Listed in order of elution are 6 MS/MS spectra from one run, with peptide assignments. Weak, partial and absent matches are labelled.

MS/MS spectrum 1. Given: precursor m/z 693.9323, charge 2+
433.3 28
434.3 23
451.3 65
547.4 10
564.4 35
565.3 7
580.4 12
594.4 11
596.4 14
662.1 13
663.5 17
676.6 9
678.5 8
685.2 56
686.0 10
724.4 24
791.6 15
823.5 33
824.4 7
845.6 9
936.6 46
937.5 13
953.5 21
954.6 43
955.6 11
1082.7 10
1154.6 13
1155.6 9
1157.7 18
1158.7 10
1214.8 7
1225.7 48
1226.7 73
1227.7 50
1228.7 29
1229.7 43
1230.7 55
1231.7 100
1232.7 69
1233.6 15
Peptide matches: no confident match
Precursor neutral mass: 1385.850 Da

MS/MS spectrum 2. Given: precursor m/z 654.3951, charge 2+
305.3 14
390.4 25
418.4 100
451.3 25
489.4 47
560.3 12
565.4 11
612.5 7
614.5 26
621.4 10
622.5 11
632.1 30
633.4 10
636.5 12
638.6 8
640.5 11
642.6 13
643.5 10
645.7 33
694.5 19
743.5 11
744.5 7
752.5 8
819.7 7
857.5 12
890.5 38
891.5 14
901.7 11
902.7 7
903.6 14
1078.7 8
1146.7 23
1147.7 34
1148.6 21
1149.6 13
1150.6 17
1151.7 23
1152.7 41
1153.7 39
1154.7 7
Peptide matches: no confident match
Precursor neutral mass: 1306.776 Da

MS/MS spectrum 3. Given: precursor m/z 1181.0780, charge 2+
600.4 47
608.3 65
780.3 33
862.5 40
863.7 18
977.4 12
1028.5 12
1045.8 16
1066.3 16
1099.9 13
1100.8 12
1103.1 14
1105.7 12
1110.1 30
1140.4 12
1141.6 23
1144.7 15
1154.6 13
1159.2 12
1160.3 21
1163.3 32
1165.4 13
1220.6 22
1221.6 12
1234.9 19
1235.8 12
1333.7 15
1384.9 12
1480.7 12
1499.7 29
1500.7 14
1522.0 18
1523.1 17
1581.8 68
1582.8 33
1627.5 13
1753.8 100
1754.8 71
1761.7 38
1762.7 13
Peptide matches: unknown
Precursor neutral mass: 2360.141 Da

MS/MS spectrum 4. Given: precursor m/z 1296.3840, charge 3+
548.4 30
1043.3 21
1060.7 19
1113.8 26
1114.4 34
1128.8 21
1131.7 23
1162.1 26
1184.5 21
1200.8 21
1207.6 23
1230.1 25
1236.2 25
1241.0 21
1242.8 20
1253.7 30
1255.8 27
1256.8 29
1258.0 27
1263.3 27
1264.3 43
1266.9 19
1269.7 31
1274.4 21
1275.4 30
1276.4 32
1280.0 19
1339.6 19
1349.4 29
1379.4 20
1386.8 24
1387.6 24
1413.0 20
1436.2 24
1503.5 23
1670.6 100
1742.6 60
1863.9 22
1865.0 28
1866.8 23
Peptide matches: unknown
Precursor neutral mass: 3886.130 Da

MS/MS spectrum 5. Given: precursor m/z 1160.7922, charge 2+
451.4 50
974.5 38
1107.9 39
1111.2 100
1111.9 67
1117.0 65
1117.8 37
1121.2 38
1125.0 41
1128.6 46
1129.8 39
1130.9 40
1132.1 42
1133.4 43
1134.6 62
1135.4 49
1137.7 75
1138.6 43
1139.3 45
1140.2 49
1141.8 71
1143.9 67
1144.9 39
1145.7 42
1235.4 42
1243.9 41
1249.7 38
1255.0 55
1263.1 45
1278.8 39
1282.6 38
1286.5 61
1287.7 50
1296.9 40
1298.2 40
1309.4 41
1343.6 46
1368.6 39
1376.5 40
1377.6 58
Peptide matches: no reliable match
Precursor neutral mass: 2319.570 Da

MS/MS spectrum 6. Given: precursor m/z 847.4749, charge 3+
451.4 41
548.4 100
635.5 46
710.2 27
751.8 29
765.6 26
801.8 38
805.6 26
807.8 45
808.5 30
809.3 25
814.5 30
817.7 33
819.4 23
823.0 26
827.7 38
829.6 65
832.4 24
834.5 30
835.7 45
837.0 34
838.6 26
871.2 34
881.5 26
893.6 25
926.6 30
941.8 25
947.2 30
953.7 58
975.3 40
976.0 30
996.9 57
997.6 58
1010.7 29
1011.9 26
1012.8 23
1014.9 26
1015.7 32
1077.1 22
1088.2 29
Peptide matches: {"[TMTpro]-GFIFNLINDYISGFSPK[TMTpro]": "moderate, 65%"}
Precursor neutral mass: 2539.403 Da
Peak labels:
451.4 y1
548.4 y2
635.5 y3
751.8 b10 2+
829.6 y12 2+
871.2 b13-H2O 2+
926.6 y6
953.7 b14 2+

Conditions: The sample was prepared from Homo sapiens. Trypsin digestion with RapiGest, TMTpro 16plex labelling, C18 SPE, Accucore150 column 180 min gradient, Orbitrap Fusion Lumos, MS3 TMT with real-time search. The sample: strain: HEK293T; material: cultured cells; extract: AHA-labelled newly synthesized proteins, streptavidin enrichment. Proteolytic enzyme: trypsin. The fragmentation method was CID, and the measurements were made on Orbitrap Fusion Lumos. MS2 resolution: low (0.5 m/z tolerance).